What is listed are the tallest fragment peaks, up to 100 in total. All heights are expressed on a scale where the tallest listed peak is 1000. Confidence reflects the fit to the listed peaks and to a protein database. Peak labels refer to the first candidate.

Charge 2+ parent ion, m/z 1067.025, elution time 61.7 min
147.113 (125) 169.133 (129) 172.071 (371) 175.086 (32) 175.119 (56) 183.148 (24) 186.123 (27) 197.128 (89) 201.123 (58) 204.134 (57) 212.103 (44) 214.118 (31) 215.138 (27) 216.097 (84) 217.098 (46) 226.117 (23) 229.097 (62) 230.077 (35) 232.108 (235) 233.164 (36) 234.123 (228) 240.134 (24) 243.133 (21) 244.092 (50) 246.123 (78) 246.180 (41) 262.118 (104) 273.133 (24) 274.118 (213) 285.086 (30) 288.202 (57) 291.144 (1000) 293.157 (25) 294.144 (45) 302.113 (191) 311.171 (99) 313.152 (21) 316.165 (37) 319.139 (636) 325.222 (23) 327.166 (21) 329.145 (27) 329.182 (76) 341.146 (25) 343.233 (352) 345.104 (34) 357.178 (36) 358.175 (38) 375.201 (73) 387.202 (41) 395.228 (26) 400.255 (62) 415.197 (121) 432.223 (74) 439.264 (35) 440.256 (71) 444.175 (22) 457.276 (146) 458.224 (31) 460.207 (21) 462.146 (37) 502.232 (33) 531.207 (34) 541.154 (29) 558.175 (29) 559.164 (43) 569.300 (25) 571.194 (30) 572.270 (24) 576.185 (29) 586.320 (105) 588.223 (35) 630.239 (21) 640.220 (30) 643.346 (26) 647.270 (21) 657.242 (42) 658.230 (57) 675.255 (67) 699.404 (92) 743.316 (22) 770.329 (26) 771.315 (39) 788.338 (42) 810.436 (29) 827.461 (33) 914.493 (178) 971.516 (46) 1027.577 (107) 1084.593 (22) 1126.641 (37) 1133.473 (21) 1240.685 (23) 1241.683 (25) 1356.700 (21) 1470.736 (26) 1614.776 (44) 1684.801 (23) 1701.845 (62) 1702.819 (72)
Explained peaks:
291.144,a2+
319.139,b2+
172.071,b1+
343.233,y3+
302.113,b2-NH3+
914.493,y8+
457.276,y4+
169.133,internal-PV-CO
147.113,y1+
415.197,b3-NH3+
1027.577,y9+
586.320,y5+
311.171,internal-NPV
699.404,y6+
197.128,internal-PV
216.097,internal-SQ
329.182,internal-ISQ
432.223,b3+
201.123,internal-LS
244.092,internal-EN
212.103,internal-NP
246.180,y2+
1126.641,y10+
357.178,internal-IEN
230.077,internal-DN
439.264,y4-H2O+
345.104,internal-DDN
502.232,b4-NH3+
827.461,y7+
214.118,internal-NV
458.224,internal-SQIE
810.436,y7-NH3+
186.123,internal-NV-CO
329.145,internal-DNV
215.138,internal-IE-CO
1470.736,y13+
341.146,internal-ENP
1241.683,y11+ iso1
1684.801,y16-NH3+
1240.685,y11+
325.222,y3-H2O+
444.175,internal-DDNV
243.133,internal-IE
Assignment: (+57.02)-NFLSGSDDNVISQIENPVK (prob. 0.75)
Precursor neutral mass: 2132.035 Da

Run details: Proteolytic enzyme: trypsin. Ion dissociation was performed by HCD.